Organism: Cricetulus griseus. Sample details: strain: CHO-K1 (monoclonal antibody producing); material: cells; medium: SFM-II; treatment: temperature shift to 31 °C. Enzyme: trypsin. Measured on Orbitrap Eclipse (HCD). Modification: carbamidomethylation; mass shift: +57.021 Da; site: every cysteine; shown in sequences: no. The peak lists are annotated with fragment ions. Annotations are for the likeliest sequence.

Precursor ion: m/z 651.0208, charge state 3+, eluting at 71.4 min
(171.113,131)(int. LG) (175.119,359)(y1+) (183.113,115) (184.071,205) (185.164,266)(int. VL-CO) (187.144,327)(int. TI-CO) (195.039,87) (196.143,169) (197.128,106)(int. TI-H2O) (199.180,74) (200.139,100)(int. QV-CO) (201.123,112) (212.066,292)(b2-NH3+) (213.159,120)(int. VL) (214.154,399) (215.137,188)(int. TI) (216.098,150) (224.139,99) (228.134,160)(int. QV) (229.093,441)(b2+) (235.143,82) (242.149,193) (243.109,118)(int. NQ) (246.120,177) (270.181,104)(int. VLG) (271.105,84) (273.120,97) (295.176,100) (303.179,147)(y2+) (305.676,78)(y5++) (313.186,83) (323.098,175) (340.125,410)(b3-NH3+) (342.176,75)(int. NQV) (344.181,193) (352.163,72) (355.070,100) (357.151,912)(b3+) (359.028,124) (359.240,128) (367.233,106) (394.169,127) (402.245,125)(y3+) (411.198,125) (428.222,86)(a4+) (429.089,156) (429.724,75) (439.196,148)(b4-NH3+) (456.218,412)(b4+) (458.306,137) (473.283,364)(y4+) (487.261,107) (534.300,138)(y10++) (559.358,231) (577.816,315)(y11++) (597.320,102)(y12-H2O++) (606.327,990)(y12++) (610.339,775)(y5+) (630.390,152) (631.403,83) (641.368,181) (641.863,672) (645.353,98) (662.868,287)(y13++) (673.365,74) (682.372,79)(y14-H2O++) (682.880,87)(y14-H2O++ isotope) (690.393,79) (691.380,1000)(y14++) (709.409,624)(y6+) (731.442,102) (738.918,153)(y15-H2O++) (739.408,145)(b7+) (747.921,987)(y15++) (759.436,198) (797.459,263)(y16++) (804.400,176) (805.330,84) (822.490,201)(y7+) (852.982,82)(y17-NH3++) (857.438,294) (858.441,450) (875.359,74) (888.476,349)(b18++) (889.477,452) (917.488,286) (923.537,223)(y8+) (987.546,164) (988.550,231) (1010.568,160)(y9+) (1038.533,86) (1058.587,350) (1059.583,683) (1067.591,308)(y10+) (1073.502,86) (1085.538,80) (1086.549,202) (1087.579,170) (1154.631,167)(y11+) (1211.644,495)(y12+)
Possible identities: {"NNQVLGIGSGSTIVHAVQR with an M+1 precursor": 0.90}
Mods: none | Chemical formula: C82H140N28O27 | Calculated monoisotopic mass: 1949.0443 Da | Stretches of unproven order: none